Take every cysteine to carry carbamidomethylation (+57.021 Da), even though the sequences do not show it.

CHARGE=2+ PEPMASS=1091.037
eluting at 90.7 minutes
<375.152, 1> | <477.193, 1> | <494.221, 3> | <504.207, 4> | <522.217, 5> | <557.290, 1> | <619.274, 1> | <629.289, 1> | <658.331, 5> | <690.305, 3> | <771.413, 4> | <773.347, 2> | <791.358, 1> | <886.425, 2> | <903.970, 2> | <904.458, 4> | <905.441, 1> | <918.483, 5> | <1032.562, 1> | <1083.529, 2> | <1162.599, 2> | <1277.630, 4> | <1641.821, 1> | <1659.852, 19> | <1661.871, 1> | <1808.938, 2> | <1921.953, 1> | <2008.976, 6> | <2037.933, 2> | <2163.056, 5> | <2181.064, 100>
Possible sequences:
  TASDFPATLDMIFITCHLK (prob. 99%)
Cleavages seen: 13 of 18; Protein match: Zona pellucida sperm-binding protein 3 (LOC100380781, A0A1S3KPB9); Stretches of unproven order: T1-A2, M11-I12, C16-K19
Peak assignments: 375.152 is b4 | 494.221 is a5 | 504.207 is b5-H2O | 522.217 is b5 | 557.290 is y4 | 619.274 is b6 | 629.289 is internal-PATLDM | 658.331 is y5 | 690.305 is b7 | 771.413 is y6 | 773.347 is b8-H2O | 791.358 is b8 | 886.425 is b9-H2O | 903.970 is y15^2 | 918.483 is y7 | 1162.599 is y9 | 1277.630 is y10 | 1641.821 is y14-H2O | 1659.852 is y14 | 1921.953 is y16 | 2008.976 is y17 | 2181.064 is parent

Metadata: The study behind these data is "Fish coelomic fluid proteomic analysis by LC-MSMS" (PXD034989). Protein digestion was performed with trypsin. The experiment used timsTOF Pro as its mass spectrometer.